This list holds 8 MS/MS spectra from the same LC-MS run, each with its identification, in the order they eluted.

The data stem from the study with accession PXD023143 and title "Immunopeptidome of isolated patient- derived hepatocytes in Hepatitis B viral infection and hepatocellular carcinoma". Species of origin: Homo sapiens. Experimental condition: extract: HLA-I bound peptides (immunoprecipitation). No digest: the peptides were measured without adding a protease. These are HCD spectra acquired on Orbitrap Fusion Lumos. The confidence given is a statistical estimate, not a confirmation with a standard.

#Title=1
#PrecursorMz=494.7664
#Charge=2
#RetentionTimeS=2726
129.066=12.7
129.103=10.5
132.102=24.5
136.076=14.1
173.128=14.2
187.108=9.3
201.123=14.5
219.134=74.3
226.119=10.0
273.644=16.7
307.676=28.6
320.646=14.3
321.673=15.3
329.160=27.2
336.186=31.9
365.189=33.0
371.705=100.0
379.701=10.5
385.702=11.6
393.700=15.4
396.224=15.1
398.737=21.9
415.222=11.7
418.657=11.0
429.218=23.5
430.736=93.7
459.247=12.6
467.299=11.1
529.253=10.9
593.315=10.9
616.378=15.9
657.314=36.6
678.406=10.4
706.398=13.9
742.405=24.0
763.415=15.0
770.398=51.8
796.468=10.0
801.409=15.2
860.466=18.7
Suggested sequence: AGPM[+15.9949]RQISL
Confidence in the match: near certain, 99%
Other candidates: none in contention
Fragment assignments:
ion	m/z
b2	129.066
y1	132.102
y2-H2O	201.123
y2	219.134
b3	226.119
b6-NH3²⁺	320.646
b6²⁺	329.160
b7²⁺	385.702
y7-CH4SO²⁺	398.737
b8²⁺	429.218
y7²⁺	430.736
y8²⁺	459.247
b5	529.253
b6-CH4SO	593.315
y5	616.378
b6	657.314
b7-CH4SO	706.398
a7	742.405
y6	763.415
b7	770.398
y7-CH4SO	796.468
y7	860.466

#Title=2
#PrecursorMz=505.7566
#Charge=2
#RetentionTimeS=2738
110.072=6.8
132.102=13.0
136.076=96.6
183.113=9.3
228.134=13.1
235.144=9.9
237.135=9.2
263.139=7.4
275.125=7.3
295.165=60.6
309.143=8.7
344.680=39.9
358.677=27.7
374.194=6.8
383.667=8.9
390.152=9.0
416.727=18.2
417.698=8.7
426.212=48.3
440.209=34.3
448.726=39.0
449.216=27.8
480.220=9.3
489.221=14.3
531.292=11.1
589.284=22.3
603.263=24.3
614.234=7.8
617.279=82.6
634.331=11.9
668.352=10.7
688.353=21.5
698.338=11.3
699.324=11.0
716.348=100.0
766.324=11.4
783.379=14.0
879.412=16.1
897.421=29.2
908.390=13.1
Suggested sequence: LNDHHVYL
Confidence in the match: near certain, 99%
Other candidates: none in contention
Fragment assignments:
ion	m/z
imm H	110.072
y1	132.102
imm Y	136.076
b2	228.134
int VY-CO	235.144
int HV	237.135
int VY	263.139
int HH	275.125
y2	295.165
b5²⁺	309.143
b6²⁺	358.677
int HHV	374.194
int DHH	390.152
b7²⁺	440.209
y7²⁺	449.216
b4	480.220
int DHHV	489.221
y4	531.292
a5	589.284
b5	617.279
y5	668.352
a6	688.353
b6-H2O	698.338
b6-NH3	699.324
b6	716.348
y6	783.379
b7	879.412
y7	897.421

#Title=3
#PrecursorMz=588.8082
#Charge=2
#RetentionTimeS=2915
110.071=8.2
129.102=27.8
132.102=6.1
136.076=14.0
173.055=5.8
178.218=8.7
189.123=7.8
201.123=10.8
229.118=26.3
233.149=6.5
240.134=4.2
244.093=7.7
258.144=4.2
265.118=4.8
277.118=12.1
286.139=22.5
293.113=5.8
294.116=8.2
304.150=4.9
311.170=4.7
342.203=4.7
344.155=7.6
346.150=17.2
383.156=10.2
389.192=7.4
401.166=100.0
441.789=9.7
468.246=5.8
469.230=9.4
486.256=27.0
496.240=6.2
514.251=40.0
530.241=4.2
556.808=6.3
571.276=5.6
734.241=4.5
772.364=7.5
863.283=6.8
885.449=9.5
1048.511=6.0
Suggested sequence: KYIIELNHM[+15.9949]
Confidence in the match: very likely, 90%
Other candidates: none in contention
Fragment assignments:
ion	m/z
imm H	110.071
imm Y	136.076
y4	530.241
parent-CH4SO²⁺	556.808
y6	772.364
y7	885.449
y8	1048.511

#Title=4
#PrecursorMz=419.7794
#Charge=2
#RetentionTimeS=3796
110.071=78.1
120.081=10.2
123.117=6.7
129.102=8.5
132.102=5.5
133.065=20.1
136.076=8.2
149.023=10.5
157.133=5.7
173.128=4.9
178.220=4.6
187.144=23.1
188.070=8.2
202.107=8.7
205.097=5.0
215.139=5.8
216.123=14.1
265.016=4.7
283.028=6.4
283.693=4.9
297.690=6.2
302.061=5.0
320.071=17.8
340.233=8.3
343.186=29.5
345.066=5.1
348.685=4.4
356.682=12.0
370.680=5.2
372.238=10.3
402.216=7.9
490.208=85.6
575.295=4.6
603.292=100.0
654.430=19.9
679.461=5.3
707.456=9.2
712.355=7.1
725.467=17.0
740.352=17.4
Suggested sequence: LAGRVPLI
Confidence in the match: very likely, 90%
Other candidates: none in contention
Fragment assignments:
ion	m/z
y1	132.102
a2	157.133
b6²⁺	297.690
y6	654.430
a7	679.461
b7	707.456
y7	725.467

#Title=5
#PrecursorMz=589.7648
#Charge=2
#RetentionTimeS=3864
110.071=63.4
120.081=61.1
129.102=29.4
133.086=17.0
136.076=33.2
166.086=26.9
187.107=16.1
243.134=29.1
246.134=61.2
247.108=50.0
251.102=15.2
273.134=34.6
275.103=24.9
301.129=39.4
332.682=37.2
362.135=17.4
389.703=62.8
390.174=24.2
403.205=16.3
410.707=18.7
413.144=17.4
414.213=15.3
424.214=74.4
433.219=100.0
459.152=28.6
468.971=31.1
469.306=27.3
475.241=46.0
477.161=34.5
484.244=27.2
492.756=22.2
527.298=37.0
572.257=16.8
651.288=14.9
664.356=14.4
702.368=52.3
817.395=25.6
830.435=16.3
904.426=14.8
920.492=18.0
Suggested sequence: [-17.0265]-QYSDINNRW
Confidence in the match: near certain, 99%
Other candidates: none in contention
Fragment assignments:
ion	m/z
imm Y	136.076
a2	247.108
b2	275.103
b3	362.135
b4-H2O	459.152
y3	475.241
b4	477.161
y4-NH3	572.257
y5	702.368
y6	817.395
y7	904.426
Apparently also in the isolation window: HYILHNSFF (2+, m/z 589.29): y1 166.086, b2 301.129, b3 414.213, b4 527.298, y5 651.288, b5 664.356

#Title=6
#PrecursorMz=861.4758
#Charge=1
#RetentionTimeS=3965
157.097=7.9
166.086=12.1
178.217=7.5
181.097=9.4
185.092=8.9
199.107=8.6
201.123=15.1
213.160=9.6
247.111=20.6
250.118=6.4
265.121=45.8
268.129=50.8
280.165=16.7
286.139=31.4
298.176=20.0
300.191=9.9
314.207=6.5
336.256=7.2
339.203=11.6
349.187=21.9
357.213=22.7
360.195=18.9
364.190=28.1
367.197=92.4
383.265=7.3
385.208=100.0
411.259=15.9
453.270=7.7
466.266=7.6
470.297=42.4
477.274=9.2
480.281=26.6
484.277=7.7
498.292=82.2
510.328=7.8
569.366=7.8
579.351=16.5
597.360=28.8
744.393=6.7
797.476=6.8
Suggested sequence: SPTVIVM[+15.9949]V
Confidence in the match: near certain, 99%
Other candidates: none in contention
Fragment assignments:
ion	m/z
a2	157.097
int PT-H2O	181.097
b2	185.092
int PT	199.107
y2-CH4SO	201.123
int VI	213.160
y2-H2O	247.111
y2	265.121
int PTV-H2O	280.165
b3	286.139
int PTV	298.176
y3-CH4SO	300.191
int TVI	314.207
a4	357.213
int IVM[+15.9949]	360.195
y3	364.190
b4-H2O	367.197
b4	385.208
int PTVI	411.259
a5	470.297
y4	477.274
b5-H2O	480.281
b5	498.292
int PTVIV	510.328
a6	569.366
b6-H2O	579.351
b6	597.360
b7	744.393
parent-CH4SO	797.476

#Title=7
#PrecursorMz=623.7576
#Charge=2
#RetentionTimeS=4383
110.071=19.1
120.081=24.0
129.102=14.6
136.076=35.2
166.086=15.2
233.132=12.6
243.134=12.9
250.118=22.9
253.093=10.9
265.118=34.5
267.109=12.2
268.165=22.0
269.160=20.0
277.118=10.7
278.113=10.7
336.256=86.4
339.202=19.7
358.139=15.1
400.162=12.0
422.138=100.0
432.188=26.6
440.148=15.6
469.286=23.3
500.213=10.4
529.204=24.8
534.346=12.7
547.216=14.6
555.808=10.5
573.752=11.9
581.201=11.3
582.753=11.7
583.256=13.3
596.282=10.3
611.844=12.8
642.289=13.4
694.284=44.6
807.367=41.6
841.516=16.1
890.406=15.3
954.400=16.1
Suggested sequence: EYM[+15.9949]IFDHEF
Confidence in the match: near certain, 99%
Other candidates: none in contention
Fragment assignments:
ion	m/z
imm H	110.071
imm F	120.081
imm Y	136.076
y1	166.086
int DH	253.093
a2	265.118
int HE	267.109
y2-H2O	277.118
int FDH	400.162
b3-H2O	422.138
y3	432.188
b3	440.148
y4-H2O	529.204
y4	547.216
y5	694.284
y6	807.367
y7-CH4SO	890.406
y7	954.400

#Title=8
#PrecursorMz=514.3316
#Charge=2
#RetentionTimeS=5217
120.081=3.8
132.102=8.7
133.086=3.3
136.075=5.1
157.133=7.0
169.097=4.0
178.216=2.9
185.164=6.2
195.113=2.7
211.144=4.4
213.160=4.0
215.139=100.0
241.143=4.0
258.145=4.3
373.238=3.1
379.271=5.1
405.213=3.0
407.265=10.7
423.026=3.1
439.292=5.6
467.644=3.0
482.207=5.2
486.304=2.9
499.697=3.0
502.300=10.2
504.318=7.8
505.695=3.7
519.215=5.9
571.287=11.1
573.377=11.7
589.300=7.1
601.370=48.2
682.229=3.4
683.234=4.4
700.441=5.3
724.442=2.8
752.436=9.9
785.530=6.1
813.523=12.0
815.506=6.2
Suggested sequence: VLPPPPLVPV
Confidence in the match: near certain, 99%
Other candidates: none in contention
Fragment assignments:
ion	m/z
a2	185.164
int PP	195.113
int LP	211.144
b2	213.160
y2	215.139
a4	379.271
b4	407.265
b5-H2O	486.304
int PPPPL	502.300
b5	504.318
a6	573.377
b6	601.370
a8	785.530
b8	813.523
y8	815.506